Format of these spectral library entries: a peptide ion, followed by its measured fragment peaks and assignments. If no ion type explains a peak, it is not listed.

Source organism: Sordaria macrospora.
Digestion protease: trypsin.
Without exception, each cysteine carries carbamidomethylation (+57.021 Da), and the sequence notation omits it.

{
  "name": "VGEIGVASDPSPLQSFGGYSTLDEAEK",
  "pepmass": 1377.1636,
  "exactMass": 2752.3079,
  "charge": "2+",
  "msms": [[286.139, 192, "b3+"], [300.155, 65, "internal-GEI"], [347.191, 85, "y3+"], [357.176, 62, "internal-GEIG"], [371.228, 53, "a4+"], [399.224, 62, "b4+"], [456.245, 185, "b5+"], [476.235, 101, "y4+"], [555.316, 141, "b6+"], [591.261, 155, "y5+"], [626.354, 75, "b7+"], [704.343, 84, "y6+"], [805.390, 81, "y7+"], [810.402, 60, "b9-H2O+"], [828.409, 177, "b9+"], [892.425, 209, "y8+"], [1055.485, 70, "y9+"], [1112.513, 163, "y10+"], [1169.528, 402, "y11+"], [1316.595, 189, "y12+"], [1403.630, 389, "y13+"], [1514.669, 107, "y14-NH3+"], [1531.682, 93, "y14+"], [1741.834, 188, "y16+"], [1742.827, 342, "y16+ M+1"], [1907.898, 87, "y18-H2O+"], [1925.920, 999, "y18+"], [2040.918, 107, "y19+"], [2127.965, 143, "y20+"]]
}
Confidence: near certain, 99%

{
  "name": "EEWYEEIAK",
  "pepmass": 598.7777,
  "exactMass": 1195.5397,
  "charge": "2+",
  "msms": [[84.043, 129, "imm. E-H2O"], [84.081, 51, "imm. K-NH3"], [86.097, 107, "imm. L/I"], [102.055, 95, "a1+"], [129.102, 85, "y1-H2O+"], [130.086, 74, "y1-NH3+"], [136.076, 248, "imm. Y"], [147.113, 160, "y1+"], [159.092, 999, "imm. W"], [200.139, 45, "y2-H2O+"], [218.150, 266, "y2+"], [231.098, 276, "a2+"], [241.082, 175, "b2-H2O+"], [259.092, 171, "b2+"], [293.113, 122, "internal-YE"], [322.155, 86, "internal-WY-CO"], [331.233, 135, "y3+"], [350.149, 40, "internal-WY"], [354.164, 36, "internal-EEI-H2O"], [372.175, 47, "internal-EEI"], [422.155, 177, "internal-YEE"], [427.162, 130, "b3-H2O+"], [442.262, 60, "y4-H2O+"], [460.277, 196, "y4+"], [461.224, 143, "y7-NH3++"], [571.308, 95, "y5-H2O+"], [589.319, 435, "y5+"], [608.234, 64, "b4+"], [752.382, 645, "y6+"], [938.463, 272, "y7+"]]
}
Confidence: near certain, 99%

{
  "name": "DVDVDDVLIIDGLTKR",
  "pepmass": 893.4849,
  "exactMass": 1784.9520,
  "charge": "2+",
  "msms": [[175.118, 218, "y1+"], [187.107, 402, "a2+"], [215.102, 402, "b2+"], [330.128, 999, "b3+"], [401.203, 86, "a4+"], [404.257, 49, "y3+"], [429.197, 218, "b4+"], [445.155, 239, "internal-DVDD"], [544.224, 232, "b5+"], [574.366, 785, "y5+"], [659.248, 204, "b6+"], [689.390, 320, "y6+"], [758.316, 183, "b7+"], [802.481, 607, "y7+"], [915.568, 317, "y8+"], [1028.643, 795, "y9+"], [1242.736, 64, "y11+"], [1357.750, 101, "y12+"]]
}
Confidence: near certain, 99%

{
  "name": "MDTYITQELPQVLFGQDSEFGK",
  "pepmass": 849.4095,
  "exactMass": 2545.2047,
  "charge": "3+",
  "msms": [[198.124, 55, "internal-PQ-CO"], [204.134, 142, "y2+"], [226.118, 497, "internal-PQ"], [230.114, 80, "internal-TQ"], [247.074, 75, "b2+"], [325.186, 250, "internal-PQV"], [330.111, 109, "b3-H2O+"], [348.122, 124, "b3+"], [351.202, 213, "y3+"], [359.155, 139, "internal-TQE"], [371.193, 53, "internal-QEL"], [438.273, 97, "internal-LPQV"], [472.239, 124, "internal-ITQE"], [511.183, 80, "b4+"], [567.277, 176, "y5+"], [596.270, 53, "a5+"], [624.266, 150, "b5+"], [682.301, 136, "y6+"], [793.332, 67, "y7-NH3+"], [810.363, 68, "y7+"], [867.383, 911, "y8+"], [982.424, 205, "b8+"], [996.442, 54, "y9-H2O+"], [1014.447, 999, "y9+"], [1077.493, 158, "b9-H2O+"], [1095.503, 287, "b9+"], [1127.535, 527, "y10+"], [1226.599, 225, "y11+"], [1320.614, 99, "b11+"], [1451.715, 480, "y13+"]]
}
Confidence: near certain, 99%

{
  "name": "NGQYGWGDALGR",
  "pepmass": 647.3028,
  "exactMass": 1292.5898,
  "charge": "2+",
  "msms": [[101.069, 246, "imm. Q"], [136.076, 84, "imm. Y"], [158.092, 17, "y1-NH3+"], [172.072, 134, "b2+"], [175.119, 51, "y1+"], [186.087, 55, "internal-GQ"], [232.141, 107, "y2+"], [282.120, 62, "b3-H2O+"], [283.104, 227, "b3-NH3+"], [300.130, 384, "b3+"], [345.225, 23, "y3+"], [416.158, 15, "internal-GWGD"], [416.261, 263, "y4+"], [463.194, 34, "b4+"], [503.187, 20, "b5-NH3+"], [531.287, 61, "y5+"], [552.763, 47, "y10-H2O++"], [588.311, 538, "y6+"], [689.271, 15, "b6-NH3+"], [774.390, 291, "y7+"], [831.411, 999, "y8+"], [977.446, 19, "y9-NH3+"], [994.472, 858, "y9+"]]
}
Confidence: near certain, 99%